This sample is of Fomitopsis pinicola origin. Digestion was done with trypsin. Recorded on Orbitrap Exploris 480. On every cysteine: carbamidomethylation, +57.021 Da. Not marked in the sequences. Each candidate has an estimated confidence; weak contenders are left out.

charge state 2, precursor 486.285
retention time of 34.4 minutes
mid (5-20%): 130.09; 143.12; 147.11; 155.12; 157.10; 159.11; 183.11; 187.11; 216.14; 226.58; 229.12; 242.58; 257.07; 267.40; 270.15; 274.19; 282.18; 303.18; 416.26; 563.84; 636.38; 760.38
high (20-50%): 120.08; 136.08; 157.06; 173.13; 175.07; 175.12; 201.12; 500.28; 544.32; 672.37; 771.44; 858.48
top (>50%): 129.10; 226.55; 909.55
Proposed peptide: LSVQQLGAR
Assignment confidence: near certain, 99%
Neutral mass: 970.555 Da
Peaks accounted for: 175.12 y(1)+, 303.18 y(3)+, 416.26 y(4)+, 544.32 y(5)+, 672.37 y(6)+, 771.44 y(7)+, 858.48 y(8)+, 201.12 b(2)+, 183.11 b(2)-H2O+, 282.18 b(3)-H2O+, 173.13 a(2)+